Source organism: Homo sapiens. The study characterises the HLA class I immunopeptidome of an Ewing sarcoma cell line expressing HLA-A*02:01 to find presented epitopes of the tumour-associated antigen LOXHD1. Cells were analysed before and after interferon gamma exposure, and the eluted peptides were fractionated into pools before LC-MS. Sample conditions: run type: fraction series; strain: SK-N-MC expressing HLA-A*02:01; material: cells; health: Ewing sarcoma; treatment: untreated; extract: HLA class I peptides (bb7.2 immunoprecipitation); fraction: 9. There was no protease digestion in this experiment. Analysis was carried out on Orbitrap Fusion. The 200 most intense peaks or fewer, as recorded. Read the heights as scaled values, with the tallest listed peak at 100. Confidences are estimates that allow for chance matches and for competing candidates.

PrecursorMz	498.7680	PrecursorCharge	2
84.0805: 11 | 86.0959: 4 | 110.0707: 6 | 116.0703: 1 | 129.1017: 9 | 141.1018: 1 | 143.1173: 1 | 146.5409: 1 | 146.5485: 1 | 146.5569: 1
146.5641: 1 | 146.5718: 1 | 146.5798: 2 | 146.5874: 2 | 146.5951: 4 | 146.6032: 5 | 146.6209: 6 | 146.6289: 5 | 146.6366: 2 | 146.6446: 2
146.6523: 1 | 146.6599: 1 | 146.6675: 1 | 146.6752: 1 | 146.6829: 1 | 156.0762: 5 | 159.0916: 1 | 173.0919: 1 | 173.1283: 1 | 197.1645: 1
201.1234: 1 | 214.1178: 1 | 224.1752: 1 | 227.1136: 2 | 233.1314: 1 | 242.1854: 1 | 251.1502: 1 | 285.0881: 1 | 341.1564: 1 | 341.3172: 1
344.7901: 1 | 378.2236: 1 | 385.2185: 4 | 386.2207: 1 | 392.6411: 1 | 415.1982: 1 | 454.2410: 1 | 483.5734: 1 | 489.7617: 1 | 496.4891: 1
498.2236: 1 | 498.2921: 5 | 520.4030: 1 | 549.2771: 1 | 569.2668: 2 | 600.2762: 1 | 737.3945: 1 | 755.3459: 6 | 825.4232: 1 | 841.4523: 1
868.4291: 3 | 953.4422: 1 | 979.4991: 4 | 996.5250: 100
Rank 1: KLWDINAH, 99%
PTMs: none
Chemical formula: C46H69N13O12
Precursor mass error: +2.6 ppm
Bond coverage: 7 of 7
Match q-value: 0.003
Protein's organism: Homo sapiens
Stretches of unproven order: none
Peak annotations: y1 = 156.0762; y2 = 227.1136; y3 = 341.1564; y4 = 454.2410; y5 = 569.2668; y6 = 755.3459; y7 = 868.4291; b2 = 242.1854; b7 = 841.4523; b2-H2O = 224.1752; p-H2O^2 = 489.7617; p = 996.5250; immonium K-NH3 = 84.0805; immonium L/I = 86.0959; immonium H = 110.0707; immonium W = 159.0916